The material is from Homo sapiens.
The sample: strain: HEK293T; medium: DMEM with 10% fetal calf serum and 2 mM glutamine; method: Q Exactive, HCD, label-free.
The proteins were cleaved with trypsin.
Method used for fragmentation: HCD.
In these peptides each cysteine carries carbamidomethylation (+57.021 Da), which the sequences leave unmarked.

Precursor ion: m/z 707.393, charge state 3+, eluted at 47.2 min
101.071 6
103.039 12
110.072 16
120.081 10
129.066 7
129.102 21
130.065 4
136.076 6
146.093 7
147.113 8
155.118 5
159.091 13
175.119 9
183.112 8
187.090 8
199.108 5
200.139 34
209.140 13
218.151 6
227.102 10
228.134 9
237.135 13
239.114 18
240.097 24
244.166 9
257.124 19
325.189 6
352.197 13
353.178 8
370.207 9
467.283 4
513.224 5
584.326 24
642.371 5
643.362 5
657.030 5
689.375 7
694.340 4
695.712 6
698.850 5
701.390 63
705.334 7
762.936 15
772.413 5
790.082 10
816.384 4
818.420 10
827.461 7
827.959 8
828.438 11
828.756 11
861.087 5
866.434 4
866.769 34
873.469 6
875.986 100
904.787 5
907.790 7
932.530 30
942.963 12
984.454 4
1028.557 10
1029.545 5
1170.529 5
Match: QQLPEIQRVPLEQLCLR, probability 99%
PTMs: only the fixed ones
Monoisotopic mass: 2119.1572 Da
Cleavages seen: 9 of 16
Protein: Putative ATP-dependent RNA helicase DHX57 (DHX57, Q6P158)
Stretches of unproven order: I6-Q7, R8-V9, P10-L11, Q13-L16
Annotated peaks:
  175.12 y1
  689.38 y5
  818.42 y6
  1028.56 y8
  642.37 y10²⁺
  762.94 y12²⁺
  827.46 y13²⁺
  875.99 y14²⁺
  584.33 y14³⁺
  932.53 y15²⁺
  257.12 b2
  370.21 b3
  239.11 b2-H2O
  240.10 b2-NH3
  352.20 b3-H2O
  353.18 b3-NH3
  643.36 b11-NH3²⁺
  827.96 b14-H2O²⁺
  101.07 a1
  701.39 parent-H2O³⁺
  199.11 internal PE-CO
  227.10 internal PE